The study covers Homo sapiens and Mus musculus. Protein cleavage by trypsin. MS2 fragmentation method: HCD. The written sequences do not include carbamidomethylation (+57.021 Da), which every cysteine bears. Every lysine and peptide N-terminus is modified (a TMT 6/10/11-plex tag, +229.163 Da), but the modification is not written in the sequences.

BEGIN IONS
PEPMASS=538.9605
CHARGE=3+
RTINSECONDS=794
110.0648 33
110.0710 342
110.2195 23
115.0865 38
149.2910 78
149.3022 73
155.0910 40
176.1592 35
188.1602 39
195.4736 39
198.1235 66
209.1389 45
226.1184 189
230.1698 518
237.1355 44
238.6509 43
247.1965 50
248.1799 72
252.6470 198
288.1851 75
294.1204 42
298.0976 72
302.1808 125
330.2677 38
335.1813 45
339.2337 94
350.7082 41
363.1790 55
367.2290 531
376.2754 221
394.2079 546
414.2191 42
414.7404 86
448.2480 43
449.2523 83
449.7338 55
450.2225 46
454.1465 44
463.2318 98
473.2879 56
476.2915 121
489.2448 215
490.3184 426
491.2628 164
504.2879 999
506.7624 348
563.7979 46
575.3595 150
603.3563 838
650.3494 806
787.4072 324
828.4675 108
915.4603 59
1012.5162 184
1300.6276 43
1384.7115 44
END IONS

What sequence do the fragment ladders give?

The precursor at m/z 538.9605 with charge 3+ has a neutral mass of 1613.860 Da.

Here is the y series, read from the C-terminus and starting from water plus a proton (19.018):
y1 376.2754: +357.2576 = K(+229.16)
y2 490.3184: +114.0430 = N
y3 650.3494: +160.0310 = C(+57.02)
y4 787.4072: +137.0578 = H
y5 915.4603: +128.0531 = Q
y6 1012.5162: +97.0559 = P
Going from the last y ion to the whole peptide (MH+): 602.35 = a gap that this step does not resolve

We read the b series from the N-terminus, starting from a proton (1.007):
b1 367.2290: +366.2217 = H with the terminal +229.16
b2 504.2879: +137.0589 = H
b3 603.3563: +99.0684 = V
b5 828.4675: +225.1112 = possibly P + Q (order not shown)

The peptide assignment is HHVPQHCNK, for which the calculated mass is 1613.861 Da.

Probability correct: 0.99
Peak assignments:
110.0710,Imm-H
198.1235,PQ-CO internal
209.1389,HV-CO internal
226.1184,PQ internal
230.1698,tag ion
237.1355,HV internal
252.6470,b2++
298.0976,HC internal
302.1808,b3++
339.2337,a1+
350.7082,b4++
363.1790,PQH internal
367.2290,b1+
376.2754,y1+
394.2079,y4++
414.7404,b5++
473.2879,y2-NH3+
476.2915,a2+
490.3184,y2+
504.2879,b2+
506.7624,y6++
575.3595,a3+
603.3563,b3+
650.3494,y3+
787.4072,y4+
828.4675,b5+
915.4603,y5+
1012.5162,y6+